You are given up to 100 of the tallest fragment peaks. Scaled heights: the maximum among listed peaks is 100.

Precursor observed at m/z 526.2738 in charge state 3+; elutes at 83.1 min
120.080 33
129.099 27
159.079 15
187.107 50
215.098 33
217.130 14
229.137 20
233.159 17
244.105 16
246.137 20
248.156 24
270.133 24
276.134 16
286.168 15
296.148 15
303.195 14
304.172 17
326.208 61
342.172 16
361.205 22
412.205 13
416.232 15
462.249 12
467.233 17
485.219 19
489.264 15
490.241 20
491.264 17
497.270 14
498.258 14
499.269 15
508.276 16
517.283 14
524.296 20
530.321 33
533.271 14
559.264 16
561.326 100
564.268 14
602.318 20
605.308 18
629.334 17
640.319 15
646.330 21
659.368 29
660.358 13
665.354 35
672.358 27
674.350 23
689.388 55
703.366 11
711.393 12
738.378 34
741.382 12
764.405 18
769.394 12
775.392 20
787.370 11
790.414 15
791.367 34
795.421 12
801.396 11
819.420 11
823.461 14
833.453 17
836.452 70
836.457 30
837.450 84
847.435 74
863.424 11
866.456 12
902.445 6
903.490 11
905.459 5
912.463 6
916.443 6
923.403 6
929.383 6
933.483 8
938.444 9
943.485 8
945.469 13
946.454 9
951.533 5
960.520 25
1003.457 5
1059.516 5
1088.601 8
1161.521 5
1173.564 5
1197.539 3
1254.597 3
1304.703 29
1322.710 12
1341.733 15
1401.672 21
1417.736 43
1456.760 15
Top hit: TGNTDKLGMENIGVK
Estimated confidence: 99%
Monoisotopic mass: 1575.7927 Da | Precursor error: +4.4 ppm | Matched intensity: 16% | Backbone bonds with an ion: 11 of 14 | Observed mass: 1575.800 Da | Order taken from the database: I12-K15
What each peak is: 159.08 [b2] | 530.32 [y5] | 602.32 [y11^2+] | 659.37 [y6] | 738.38 [y14^2+] | 769.39 [b8-18] | 790.41 [y7] | 847.44 [y8] | 943.49 [y9-17] | 960.52 [y9] | 1088.60 [y10] | 1161.52 [b11] | 1304.70 [y12]

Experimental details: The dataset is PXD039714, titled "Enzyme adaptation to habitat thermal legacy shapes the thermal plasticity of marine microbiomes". Conditions of this sample: organism: marine sediment microbial community; material: marine sediment proteome. The proteins were cleaved with trypsin. Spectra from TripleTOF 5600.